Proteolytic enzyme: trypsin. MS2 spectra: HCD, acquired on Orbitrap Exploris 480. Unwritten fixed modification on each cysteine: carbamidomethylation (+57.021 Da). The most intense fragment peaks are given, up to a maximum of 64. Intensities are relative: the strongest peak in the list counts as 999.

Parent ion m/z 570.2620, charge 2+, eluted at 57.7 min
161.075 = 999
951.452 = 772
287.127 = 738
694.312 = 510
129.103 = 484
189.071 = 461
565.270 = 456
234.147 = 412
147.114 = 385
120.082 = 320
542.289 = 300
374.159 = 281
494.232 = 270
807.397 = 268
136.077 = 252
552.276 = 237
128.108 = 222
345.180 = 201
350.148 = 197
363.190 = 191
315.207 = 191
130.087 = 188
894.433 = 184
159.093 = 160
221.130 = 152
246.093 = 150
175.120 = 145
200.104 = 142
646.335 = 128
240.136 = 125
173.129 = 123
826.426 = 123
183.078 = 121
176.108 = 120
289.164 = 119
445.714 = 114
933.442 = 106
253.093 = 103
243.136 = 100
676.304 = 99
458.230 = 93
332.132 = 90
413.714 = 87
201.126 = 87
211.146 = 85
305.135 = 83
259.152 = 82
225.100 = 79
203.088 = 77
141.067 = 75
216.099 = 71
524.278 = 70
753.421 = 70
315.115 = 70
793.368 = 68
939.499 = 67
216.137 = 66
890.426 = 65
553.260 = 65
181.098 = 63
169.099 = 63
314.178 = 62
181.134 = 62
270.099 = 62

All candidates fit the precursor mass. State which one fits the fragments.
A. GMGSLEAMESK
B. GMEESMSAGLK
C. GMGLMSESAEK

GMGSLEAMESK, listed as A.

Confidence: 0.99
Ion assignments: 147.114 is y1, 234.147 is y2, 363.190 is y3, 494.232 is y4, 565.270 is y5, 694.312 is y6, 807.397 is y7, 894.433 is y8, 951.452 is y9, 189.071 is b2, 246.093 is b3, 129.103 is y1-H2O, 130.087 is y1-NH3, 216.137 is y2-H2O, 345.180 is y3-H2O, 676.304 is y6-H2O, 933.442 is y9-H2O, 315.115 is b4-H2O, 161.075 is a2, 173.129 is internal-SL-CO, 201.126 is internal-SL, 203.088 is internal-AM, 243.136 is internal-LE, 332.132 is internal-EAM